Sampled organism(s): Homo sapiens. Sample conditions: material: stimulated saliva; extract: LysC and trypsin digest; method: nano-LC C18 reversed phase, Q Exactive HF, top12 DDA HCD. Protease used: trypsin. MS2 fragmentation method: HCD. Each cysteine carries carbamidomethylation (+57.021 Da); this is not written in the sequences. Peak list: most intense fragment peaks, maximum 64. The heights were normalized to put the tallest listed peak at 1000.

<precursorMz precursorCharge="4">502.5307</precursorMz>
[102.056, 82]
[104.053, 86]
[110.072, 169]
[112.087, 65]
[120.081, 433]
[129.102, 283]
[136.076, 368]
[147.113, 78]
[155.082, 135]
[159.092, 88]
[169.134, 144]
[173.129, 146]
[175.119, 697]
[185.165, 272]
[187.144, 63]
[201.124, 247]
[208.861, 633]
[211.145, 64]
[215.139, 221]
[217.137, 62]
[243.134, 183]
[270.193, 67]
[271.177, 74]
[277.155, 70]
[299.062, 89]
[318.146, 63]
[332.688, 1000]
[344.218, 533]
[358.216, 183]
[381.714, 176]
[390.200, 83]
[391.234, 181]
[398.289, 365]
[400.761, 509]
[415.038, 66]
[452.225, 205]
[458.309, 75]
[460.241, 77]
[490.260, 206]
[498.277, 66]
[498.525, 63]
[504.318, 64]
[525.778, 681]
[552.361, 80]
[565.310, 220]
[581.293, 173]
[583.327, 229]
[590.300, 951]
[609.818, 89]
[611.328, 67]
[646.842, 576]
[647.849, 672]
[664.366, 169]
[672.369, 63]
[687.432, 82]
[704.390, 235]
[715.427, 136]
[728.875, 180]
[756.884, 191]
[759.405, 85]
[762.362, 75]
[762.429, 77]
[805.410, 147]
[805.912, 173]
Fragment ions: 175.119 y1; 664.366 y4; 332.688 y4 2+; 390.200 y5 2+; 490.260 y7 2+; 525.778 y8 2+; 590.300 y9 2+; 646.842 y10 2+; 756.884 y12 2+; 805.410 y13 2+; 270.193 b2; 398.289 b3; 552.361 b5; 715.427 b6; 358.216 b6 2+; 672.369 b12 2+; 762.362 y5-NH3; 581.293 y9-H2O 2+; 687.432 a6; 498.277 precursor-NH3 4+; 155.082 internal-PG; 173.129 internal-TV-CO; 201.124 internal-TV; 215.139 internal-LE-CO; 243.134 internal-LE; 277.155 internal-YL; 318.146 internal-PGY; 102.056 immonium E; 112.087 immonium R-NH3; 120.081 immonium F; 136.076 immonium Y; 159.092 immonium W; 498.525 precursor-NH3 4+ isotope; 805.912 y13 2+ isotope
Proposed peptides:
1. RLKPGYLEATVDWFRR [99%]
Molecular formula: C93H143N27O23; Source protein: Inorganic pyrophosphatase (PPA1, Q15181); Location: 177-192; Taxon: Homo sapiens; Measured neutral mass: 2006.094 Da